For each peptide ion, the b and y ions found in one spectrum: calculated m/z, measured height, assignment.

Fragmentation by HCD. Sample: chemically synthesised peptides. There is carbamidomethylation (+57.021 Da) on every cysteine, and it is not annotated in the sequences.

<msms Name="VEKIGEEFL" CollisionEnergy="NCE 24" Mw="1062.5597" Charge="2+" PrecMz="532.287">
<mz>132.10 229.12 279.17 357.21 393.21 408.21 466.74 470.30 527.32 537.26 594.28 656.36 707.36 785.40 835.46 932.47 964.50</mz>
<intensity>44 53 44 8 11 6 42 17 5 2 7 13 19 68 100 57 45</intensity>
<assignment>"y1" "b2" "y2" "b3" "b7 2+" "y3" "b8 2+" "b4" "b5" "y4" "y5" "b6" "y6" "b7" "y7" "b8" "y8"</assignment>
</msms>

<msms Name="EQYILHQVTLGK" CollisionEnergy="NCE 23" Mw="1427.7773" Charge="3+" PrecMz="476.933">
<mz>147.11 204.13 258.11 317.22 391.73 418.27 448.27 504.81 517.33 586.35 645.39 650.37 782.45 895.54</mz>
<intensity>2 4 4 2 25 7 100 55 3 90 8 1 4 2</intensity>
<assignment>"y1" "y2" "b2" "y3" "y7 2+" "y4" "y8 2+" "y9 2+" "y5" "y10 2+" "y6" "y11 2+" "y7" "y8"</assignment>
</msms>

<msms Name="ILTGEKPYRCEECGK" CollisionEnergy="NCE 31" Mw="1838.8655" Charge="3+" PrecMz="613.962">
<mz>147.11 204.13 227.18 328.22 364.16 493.21 599.75 663.80 728.32 756.83 807.36 847.39 863.90 1198.50</mz>
<intensity>2 3 14 2 5 2 11 10 4 23 100 1 23 8</intensity>
<assignment>"y1" "y2" "b2" "b3" "y3" "y4" "y9 2+" "y10 2+" "y11 2+" "y12 2+" "y13 2+" "b14 2+" "y14 2+" "y9"</assignment>
</msms>

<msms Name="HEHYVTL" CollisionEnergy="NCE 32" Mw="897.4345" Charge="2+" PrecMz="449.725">
<mz>132.10 233.15 267.11 284.12 333.65 404.17 567.23 666.30 767.35</mz>
<intensity>45 100 32 51 17 97 92 26 4</intensity>
<assignment>"y1" "y2" "b2" "b4 2+" "b5 2+" "b3" "b4" "b5" "b6"</assignment>
</msms>

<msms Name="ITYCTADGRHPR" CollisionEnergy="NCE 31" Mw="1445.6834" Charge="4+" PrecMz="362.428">
<mz>136.59 137.08 175.12 205.12 208.12 215.14 272.17 311.68 369.19 378.20 404.71 409.23 455.24 535.25 616.78</mz>
<intensity>1 5 17 2 2 11 24 100 34 1 33 12 38 75 10</intensity>
<assignment>"y2 2+" "y3 3+" "y1" "y3 2+" "y5 3+" "b2" "y2" "y5 2+" "y6 2+" "b3" "y7 2+" "y3" "y8 2+" "y9 2+" "y10 2+"</assignment>
</msms>

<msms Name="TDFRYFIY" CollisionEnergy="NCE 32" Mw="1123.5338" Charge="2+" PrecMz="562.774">
<mz>182.08 217.08 295.17 342.16 520.25 683.31 761.40 830.38 908.47 943.47 1023.49</mz>
<intensity>65 8 10 2 12 23 4 100 21 36 5</intensity>
<assignment>"y1" "b2" "y2" "b5 2+" "b4" "b5" "y5" "b6" "y6" "b7" "y7"</assignment>
</msms>

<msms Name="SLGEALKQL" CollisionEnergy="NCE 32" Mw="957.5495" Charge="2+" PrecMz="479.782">
<mz>132.10 201.12 258.14 260.16 387.19 388.26 458.22 501.34 571.31 572.38 699.40 701.42 758.44 827.46 871.52</mz>
<intensity>20 100 29 30 6 80 8 21 6 28 2 8 72 11 1</intensity>
<assignment>"y1" "b2" "b3" "y2" "b4" "y3" "b5" "y4" "b6" "y5" "b7" "y6" "y7" "b8" "y8"</assignment>
</msms>

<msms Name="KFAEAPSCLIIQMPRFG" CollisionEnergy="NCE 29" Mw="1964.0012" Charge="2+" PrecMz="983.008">
<mz>276.17 347.21 379.21 476.25 547.29 607.30 644.34 709.87 731.37 735.36 745.38 845.43 848.44 871.96 891.40 918.96 945.49 961.53 1004.49 1074.61 1117.57 1230.66 1234.64 1321.68 1358.71 1418.73 1489.75</mz>
<intensity>16 18 2 66 77 35 5 15 5 39 10 3 45 4 6 5 5 27 11 13 13 9 8 11 4 100 17</intensity>
<assignment>"b2" "b3" "y3" "b4" "b5" "y5" "b6" "y12 2+" "b7" "y6" "b13 2+" "y15 2+" "y7" "b15 2+" "b8" "y16 2+" "b16 2+" "y8" "b9" "y9" "b10" "b11" "y10" "y11" "b12" "y12" "b13"</assignment>
</msms>